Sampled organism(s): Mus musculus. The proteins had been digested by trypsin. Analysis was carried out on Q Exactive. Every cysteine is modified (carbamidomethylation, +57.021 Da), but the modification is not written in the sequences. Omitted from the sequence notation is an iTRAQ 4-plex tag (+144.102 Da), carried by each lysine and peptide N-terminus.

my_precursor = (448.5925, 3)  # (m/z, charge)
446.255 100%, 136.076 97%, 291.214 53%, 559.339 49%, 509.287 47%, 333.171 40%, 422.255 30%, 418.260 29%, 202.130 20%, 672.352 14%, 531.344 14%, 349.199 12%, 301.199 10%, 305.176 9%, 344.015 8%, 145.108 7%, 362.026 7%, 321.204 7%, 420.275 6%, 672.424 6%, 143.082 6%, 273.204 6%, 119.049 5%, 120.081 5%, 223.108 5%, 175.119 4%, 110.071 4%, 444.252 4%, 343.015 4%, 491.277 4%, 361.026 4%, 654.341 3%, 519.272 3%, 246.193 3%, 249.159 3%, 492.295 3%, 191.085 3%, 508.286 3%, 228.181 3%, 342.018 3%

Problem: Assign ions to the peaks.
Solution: Imm-Y 136.076; tag ion 145.108; b1 202.130; y1-H2O 273.204; y1 291.214; a2 305.176; b2 333.171; a3 418.260; y2 422.255; b3 446.255; y3-H2O 491.277; y3 509.287; a4 531.344; b4 559.339; y4-H2O 654.341; y4 672.352; b5 672.424

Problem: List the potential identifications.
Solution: GMLLLYSMK
Confidence: 0.99

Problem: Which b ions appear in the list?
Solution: b1, b2, b3, b4 and b5.

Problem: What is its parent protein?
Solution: Dynein axonemal intermediate chain 1 (Dnai1, Q8C0M8), residues 364 to 372.

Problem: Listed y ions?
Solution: y1, y2, y3 and y4.